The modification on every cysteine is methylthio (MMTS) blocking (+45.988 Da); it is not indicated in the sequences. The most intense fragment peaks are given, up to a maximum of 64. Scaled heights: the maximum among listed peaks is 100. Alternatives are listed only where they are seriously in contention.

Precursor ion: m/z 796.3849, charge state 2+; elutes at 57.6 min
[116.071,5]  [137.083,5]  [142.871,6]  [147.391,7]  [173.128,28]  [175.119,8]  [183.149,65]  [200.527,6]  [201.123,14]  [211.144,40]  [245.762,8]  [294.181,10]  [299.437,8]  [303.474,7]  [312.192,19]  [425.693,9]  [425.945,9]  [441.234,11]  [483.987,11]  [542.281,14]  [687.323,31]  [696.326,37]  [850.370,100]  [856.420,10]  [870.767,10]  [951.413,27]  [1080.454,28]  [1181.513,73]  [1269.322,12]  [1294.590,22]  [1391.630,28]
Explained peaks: 175.12 [y1]; 850.37 [y7]; 425.69 [y7 2+]; 951.41 [y8]; 1080.45 [y9]; 1181.51 [y10]; 1294.59 [y11]; 1391.63 [y12]; 696.33 [y12 2+]; 201.12 [b2]; 687.32 [y12-H2O 2+]; 173.13 [a2]; 183.15 [int(PL-CO)]; 211.14 [int(PL)]; 294.18 [int(PLT-H2O)]; 312.19 [int(PLT)]; 441.23 [int(PLTE)]; 542.28 [int(PLTET)]
Interpretation: TVPLTETPCTWAAR
Match confidence: confident
Monoisotopic mass: 1590.7534 Da
Explained intensity: 84%
Cleavages seen: 7 of 13
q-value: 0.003
Residues the ladder does not order: T1-V2, P8-A13

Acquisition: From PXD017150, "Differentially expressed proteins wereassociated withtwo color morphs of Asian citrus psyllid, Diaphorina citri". Sample species: Diaphorina citri. Digestion: trypsin. Source instrument: Q Exactive.